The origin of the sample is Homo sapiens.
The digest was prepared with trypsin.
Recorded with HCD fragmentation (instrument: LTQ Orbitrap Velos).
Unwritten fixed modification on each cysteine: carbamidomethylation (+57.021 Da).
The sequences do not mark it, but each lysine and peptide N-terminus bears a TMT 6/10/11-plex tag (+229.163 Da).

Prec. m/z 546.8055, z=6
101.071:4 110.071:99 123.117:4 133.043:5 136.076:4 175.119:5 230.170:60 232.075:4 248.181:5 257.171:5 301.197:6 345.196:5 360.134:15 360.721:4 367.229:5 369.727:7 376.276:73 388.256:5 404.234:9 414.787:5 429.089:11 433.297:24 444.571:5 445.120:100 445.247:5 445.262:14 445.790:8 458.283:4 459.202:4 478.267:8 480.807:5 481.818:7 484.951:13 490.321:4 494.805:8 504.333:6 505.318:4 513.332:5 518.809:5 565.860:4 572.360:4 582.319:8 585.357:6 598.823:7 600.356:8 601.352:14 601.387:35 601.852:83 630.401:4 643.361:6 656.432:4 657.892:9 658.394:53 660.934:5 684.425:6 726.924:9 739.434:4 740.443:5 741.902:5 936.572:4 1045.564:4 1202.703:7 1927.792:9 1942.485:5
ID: KLQCVDLHVISNDVCAQVHPQK
Estimated confidence: secure, 99%
Runners-up: none close
Molecular formula: C134[13C]12H242N37[15N]3O40S2
Matched intensity: 58%
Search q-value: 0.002
Order not fixed by the main ion series: K1-Q3, V5-D6, V9-V14, A16-V18
Labelled peaks:
110.071 → imm H
601.852 → b6^2
376.276 → y1
230.170 → intact tag
658.394 → b7^2
601.387 → y3
360.134 → int. CAQ
484.951 → b8^3
726.924 → b8^2
494.805 → b4^2
598.823 → y8^2
369.727 → y4^2
1202.703 → b6
504.333 → y2
301.197 → y3^2
414.787 → b3^2
133.043 → imm C(cam)
518.809 → y7^2
459.202 → int. VCAQ
232.075 → int. CA
101.071 → imm Q